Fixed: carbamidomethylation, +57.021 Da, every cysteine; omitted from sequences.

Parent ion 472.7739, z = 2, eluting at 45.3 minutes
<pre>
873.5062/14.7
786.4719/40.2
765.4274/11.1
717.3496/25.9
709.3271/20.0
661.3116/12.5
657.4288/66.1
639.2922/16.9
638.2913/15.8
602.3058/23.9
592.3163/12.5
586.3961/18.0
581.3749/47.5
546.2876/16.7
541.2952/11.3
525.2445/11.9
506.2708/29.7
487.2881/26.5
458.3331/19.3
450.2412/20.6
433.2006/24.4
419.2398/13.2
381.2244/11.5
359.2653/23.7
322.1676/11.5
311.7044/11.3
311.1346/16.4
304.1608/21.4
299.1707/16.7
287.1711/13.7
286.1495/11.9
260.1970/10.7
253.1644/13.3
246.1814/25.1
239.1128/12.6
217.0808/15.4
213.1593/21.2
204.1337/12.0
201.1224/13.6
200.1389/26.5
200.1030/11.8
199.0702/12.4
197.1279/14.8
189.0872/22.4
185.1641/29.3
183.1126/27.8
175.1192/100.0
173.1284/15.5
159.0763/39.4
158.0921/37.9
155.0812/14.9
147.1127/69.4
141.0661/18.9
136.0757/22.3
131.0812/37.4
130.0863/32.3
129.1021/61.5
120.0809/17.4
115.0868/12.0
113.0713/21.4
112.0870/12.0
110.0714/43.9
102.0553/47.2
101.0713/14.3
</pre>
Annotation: 147.1127 -> y1 | 246.1814 -> y2 | 359.2653 -> y3 | 458.3331 -> y4 | 586.3961 -> y5 | 657.4288 -> y6 | 786.4719 -> y7 | 873.5062 -> y8 | 159.0763 -> b2 | 129.1021 -> y1-H2O | 130.0863 -> y1-NH3 | 141.0661 -> b2-H2O | 131.0812 -> a2 | 299.1707 -> internal-AQV | 101.0713 -> imm. Q | 102.0553 -> imm. E
Leading candidate: ASEAQVLVK, probability 99%
Molecular formula: C41H73N11O14; Share of listed intensity explained: 36%; Bonds covered: 8 of 8; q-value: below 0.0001; Organism: Mus musculus; Order taken from the database: none

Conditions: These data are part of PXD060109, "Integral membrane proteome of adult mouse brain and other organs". Sample from Mus musculus. The sample: genotype: wild type; material: lung; extract: integral membrane fraction (carbonate-extracted); time: adult. The digest was prepared with trypsin.